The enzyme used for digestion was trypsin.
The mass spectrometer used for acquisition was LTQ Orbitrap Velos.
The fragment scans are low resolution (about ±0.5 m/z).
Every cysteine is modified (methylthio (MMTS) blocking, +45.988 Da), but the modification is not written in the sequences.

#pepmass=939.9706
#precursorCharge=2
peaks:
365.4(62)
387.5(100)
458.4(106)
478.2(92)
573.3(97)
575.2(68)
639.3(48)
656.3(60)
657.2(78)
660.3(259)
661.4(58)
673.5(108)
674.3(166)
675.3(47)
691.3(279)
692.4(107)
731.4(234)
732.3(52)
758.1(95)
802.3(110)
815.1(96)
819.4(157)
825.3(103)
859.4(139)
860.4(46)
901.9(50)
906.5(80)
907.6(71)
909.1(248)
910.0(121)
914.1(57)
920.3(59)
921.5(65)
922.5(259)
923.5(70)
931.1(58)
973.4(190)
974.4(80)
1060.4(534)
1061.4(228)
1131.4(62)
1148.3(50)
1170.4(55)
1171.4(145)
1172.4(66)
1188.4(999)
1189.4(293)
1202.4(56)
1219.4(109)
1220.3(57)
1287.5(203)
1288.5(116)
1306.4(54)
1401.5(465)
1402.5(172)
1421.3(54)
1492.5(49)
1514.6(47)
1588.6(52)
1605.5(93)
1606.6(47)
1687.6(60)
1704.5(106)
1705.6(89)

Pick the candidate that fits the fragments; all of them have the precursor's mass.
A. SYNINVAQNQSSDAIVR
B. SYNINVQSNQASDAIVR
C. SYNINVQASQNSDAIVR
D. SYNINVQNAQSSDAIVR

Answer: B

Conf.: almost certain
Explained peaks:
387.5: y3
458.4: y4
573.3: y5
660.3: y6
731.4: y7
859.4: y8
973.4: y9
1060.4: y10
1188.4: y11
1287.5: y12
1401.5: y13
1514.6: y14
758.1: y14^2
815.1: y15^2
478.2: b4
691.3: b6
819.4: b7
906.5: b8
1148.3: b10
1219.4: b11
1306.4: b12
1492.5: b14
1605.5: b15
1704.5: b16
1170.4: y11-H2O
1171.4: y11-NH3
575.2: b5-NH3
674.3: b6-NH3
802.3: b7-NH3
1131.4: b10-NH3
1202.4: b11-NH3
1588.6: b15-NH3
1687.6: b16-NH3
931.1: p-H2O^2
661.4: y6+i
675.3: b6-NH3+i
692.4: b6+i
732.3: y7+i
860.4: y8+i
974.4: y9+i
1061.4: y10+i
1172.4: y11-NH3+i
1189.4: y11+i
1220.3: b11+i
1402.5: y13+i
1606.6: b15+i
1705.6: b16+i